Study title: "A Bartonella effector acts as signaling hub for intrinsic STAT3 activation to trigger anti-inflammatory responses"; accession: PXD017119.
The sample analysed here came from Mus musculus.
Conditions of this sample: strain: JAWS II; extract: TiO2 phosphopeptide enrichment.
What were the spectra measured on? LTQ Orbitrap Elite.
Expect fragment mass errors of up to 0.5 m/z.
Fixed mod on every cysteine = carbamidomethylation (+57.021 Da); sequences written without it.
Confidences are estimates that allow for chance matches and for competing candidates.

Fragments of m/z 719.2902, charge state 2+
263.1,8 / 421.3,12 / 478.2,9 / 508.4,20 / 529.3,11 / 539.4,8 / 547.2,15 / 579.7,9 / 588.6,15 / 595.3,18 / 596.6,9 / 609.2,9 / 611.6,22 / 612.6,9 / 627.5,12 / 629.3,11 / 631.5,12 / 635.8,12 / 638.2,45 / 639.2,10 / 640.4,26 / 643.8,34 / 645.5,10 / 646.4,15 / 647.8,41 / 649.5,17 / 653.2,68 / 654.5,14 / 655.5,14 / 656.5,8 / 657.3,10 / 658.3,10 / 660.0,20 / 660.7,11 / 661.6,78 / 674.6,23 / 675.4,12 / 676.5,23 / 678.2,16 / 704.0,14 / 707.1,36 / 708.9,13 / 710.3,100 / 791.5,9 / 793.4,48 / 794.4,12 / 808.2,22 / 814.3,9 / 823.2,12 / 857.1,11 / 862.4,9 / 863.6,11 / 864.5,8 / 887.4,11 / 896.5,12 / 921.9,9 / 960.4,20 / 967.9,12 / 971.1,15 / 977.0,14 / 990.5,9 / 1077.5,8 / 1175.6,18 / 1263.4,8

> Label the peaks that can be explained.
710.3 → p-18^2
661.6 → y11^2
793.4 → y7
960.4 → y8
508.4 → y4
595.3 → y5
1175.6 → y10
547.2 → b5-98
421.3 → y3
794.4 → y7+i
990.5 → y9-98
478.2 → b4
862.4 → y8-98
1263.4 → b11
263.1 → b2
1077.5 → y10-98

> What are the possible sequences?
DM(+15.99)SQS(+79.97)PTSSFVR [confident, 99%]

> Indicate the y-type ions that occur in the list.
y3, y4, y5, y7, y8, y10 and y11.

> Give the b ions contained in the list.
b2, b4 and b11.

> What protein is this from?
Dedicator of cytokinesis protein 10 (Dock10, Q8BZN6), residues 873 to 884.